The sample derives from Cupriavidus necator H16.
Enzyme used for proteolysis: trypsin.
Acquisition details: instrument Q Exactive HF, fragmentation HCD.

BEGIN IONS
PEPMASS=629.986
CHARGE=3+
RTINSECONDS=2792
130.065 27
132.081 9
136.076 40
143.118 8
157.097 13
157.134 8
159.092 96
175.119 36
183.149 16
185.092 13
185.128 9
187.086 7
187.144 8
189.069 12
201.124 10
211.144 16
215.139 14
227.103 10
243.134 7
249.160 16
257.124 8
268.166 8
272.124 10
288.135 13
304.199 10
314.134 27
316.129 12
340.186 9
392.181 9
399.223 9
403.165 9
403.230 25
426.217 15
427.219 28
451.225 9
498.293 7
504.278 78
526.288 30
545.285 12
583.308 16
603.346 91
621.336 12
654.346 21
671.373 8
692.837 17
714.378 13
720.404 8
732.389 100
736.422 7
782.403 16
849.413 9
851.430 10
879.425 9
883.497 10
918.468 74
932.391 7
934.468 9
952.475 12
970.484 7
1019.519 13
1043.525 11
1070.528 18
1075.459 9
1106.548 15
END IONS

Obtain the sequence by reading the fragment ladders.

The precursor m/z of 629.986 at charge 3+ translates to a neutral mass of 1886.936 Da.

y ladder (C-terminus first), start = water + proton (19.018):
y1 175.119: +156.101 = R
y3 403.230: +228.111 = maybe D + L/I, or E + V, or M + P; order not shown
y4 504.278: +101.048 = T
y5 603.346: +99.068 = V
y6 732.389: +129.043 = E
y7 918.468: +186.079 = W
y8 1019.519: +101.051 = T
y9 1106.548: +87.029 = S
From the last y ion up to MH+: 781.40 = a stretch of undetermined residues

b ladder, read from the N-terminal end, beginning with a proton (1.007):
b2 185.092: +184.085 = maybe P + S; order not shown
b3 314.134: +129.042 = E
b4 427.219: +113.085 = L/I
b5 526.288: +99.069 = V
b6 583.308: +57.020 = G
b7 654.346: +71.038 = A
b8 782.403: +128.057 = Q
b10 970.484: +188.081 = maybe G + M, or S + T; order not shown

These singly charged ions give only part of the sequence: (184.085 Da)ELVGAQSTWEVT(228.111 Da)R. Each L may be isoleucine.

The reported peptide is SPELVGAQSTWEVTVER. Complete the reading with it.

184.085 Da is SP, whose residues add up to 184.085.
228.111 Da is VE, whose residues add up to 228.111.
The peptide's calculated mass is 1886.937 Da.

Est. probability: 99%
Explained peaks:
157.097	a2
159.092	immonium W
175.119	y1
185.092	b2
201.124	internal-VT
215.139	internal-EL-CO
227.103	internal-PE
243.134	internal-EL
257.124	internal-GAQ
288.135	internal-TW
314.134	b3
316.129	internal-WE
340.186	internal-PEL
399.223	a4
403.230	y3
427.219	b4
451.225	y7-NH3^2+
498.293	a5
504.278	y4
526.288	b5
583.308	b6
603.346	y5
654.346	b7
714.378	y6-H2O
732.389	y6
782.403	b8
851.430	b9-H2O
918.468	y7
952.475	b10-H2O
970.484	b10
1019.519	y8
1106.548	y9